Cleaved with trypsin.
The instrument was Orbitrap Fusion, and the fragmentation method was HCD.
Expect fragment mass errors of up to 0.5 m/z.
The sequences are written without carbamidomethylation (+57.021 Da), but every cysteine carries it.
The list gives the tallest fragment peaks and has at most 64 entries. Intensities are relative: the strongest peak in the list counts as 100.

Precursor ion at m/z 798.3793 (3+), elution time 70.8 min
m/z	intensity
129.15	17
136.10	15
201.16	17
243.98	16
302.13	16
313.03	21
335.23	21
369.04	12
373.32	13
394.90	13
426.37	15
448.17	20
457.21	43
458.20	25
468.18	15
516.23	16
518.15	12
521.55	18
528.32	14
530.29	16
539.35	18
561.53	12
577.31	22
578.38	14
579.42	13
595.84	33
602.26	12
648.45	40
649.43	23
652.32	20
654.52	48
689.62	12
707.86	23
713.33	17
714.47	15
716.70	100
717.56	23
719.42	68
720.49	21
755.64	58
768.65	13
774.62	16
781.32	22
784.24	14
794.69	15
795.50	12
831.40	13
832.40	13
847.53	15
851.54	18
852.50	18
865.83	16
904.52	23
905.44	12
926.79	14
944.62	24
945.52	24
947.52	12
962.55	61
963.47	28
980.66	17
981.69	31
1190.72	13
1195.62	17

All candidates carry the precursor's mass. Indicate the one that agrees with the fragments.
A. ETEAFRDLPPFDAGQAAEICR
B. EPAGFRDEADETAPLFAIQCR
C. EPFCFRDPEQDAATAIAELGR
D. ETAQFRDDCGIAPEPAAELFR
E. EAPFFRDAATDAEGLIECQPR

Answer: A
Matched fragment ions of the b and y series: 13 for A, 2 for B, 1 for C, 4 for D and 6 for E.

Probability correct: 99%
Fragment annotation: 335.23 [y2], 448.17 [y3], 530.29 [b9^2], 577.31 [y4], 648.45 [y5], 652.32 [b11^2], 716.70 [y13^2], 719.42 [y6], 720.49 [y6+i], 755.64 [y20^3], 831.40 [b7-H2O], 847.53 [y7], 904.52 [y8], 905.44 [y8+i], 945.52 [b8-NH3], 962.55 [b8], 963.47 [b8+i]